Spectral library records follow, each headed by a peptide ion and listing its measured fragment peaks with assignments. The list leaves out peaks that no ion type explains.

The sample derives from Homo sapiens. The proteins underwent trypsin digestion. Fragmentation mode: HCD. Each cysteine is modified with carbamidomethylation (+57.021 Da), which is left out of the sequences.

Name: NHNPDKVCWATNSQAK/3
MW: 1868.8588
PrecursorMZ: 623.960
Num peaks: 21
101.07 29 Imm-Q
110.07 47 Imm-H
129.10 93 y1-H2O
130.09 22 y1-NH3
133.04 36 Imm-C(cam)
147.11 48 y1
159.09 75 Imm-W
218.15 15 y2
224.11 5 a2
235.08 50 b2-NH3
252.11 100 b2
341.18 6 internal PDK
349.13 17 b3-NH3
547.28 10 y5
646.83 5 y11^2
648.33 32 y6
719.37 37 y7
752.86 38 y13^2
809.88 20 y14^2
905.44 25 y8
1065.48 22 y9
Confidence: 0.99